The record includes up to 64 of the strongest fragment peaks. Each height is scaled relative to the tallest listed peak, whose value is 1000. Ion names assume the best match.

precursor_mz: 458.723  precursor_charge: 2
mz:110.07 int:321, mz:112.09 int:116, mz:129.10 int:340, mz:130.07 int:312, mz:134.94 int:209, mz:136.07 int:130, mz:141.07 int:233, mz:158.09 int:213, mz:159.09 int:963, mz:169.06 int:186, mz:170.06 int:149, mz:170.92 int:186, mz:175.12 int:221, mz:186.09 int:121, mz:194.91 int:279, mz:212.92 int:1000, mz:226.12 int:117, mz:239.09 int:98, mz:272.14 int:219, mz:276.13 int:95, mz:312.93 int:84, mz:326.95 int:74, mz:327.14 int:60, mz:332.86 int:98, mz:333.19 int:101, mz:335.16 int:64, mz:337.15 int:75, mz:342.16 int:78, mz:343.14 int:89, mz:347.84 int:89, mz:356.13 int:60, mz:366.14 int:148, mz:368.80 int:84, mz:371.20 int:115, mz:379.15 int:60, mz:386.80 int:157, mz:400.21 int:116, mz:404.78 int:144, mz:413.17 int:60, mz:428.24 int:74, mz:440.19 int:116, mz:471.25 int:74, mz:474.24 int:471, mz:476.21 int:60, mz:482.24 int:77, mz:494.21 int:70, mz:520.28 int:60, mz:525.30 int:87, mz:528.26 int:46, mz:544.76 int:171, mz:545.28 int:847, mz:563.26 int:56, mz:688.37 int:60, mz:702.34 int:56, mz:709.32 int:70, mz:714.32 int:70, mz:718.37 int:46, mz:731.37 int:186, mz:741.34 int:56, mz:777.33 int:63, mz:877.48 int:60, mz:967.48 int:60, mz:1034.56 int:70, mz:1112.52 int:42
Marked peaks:
y1: 175.12
y4: 474.24
y5: 545.28
y6: 731.37
b2: 186.09
y2-17: 272.14
y5-17: 528.26
y6-17: 714.32
b2-17: 169.06
a2: 158.09
imm. R-17: 112.09
imm. W: 159.09
Likeliest peptide: ANWAGQNR
Reliability: near certain
Modifications: none | Formula: C38H57N15O12 | Explained intensity: 35% | Bond coverage: 4 of 7 | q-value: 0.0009 | Protein match: Chaperone protein DnaJ 2 (dnaJ2, Q8NLY8) | Residues: 388-395 | Observed mass: 915.431 Da | Stretches of unproven order: A1-N2, G5-N7

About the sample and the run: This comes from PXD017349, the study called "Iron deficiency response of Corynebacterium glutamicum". The sample derives from Corynebacterium glutamicum ATCC 13032. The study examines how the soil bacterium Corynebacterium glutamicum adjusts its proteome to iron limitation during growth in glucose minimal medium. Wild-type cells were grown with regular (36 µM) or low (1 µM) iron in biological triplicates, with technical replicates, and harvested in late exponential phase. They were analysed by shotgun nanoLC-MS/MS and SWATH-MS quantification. Sample conditions: strain: ATCC 13032; genotype: wild type; material: cells; medium: glucose minimal medium; time: late exponential phase; treatment: regular iron; dose: 36 µM iron. Protein cleavage by trypsin. Mass spectrometer used: TripleTOF 6600.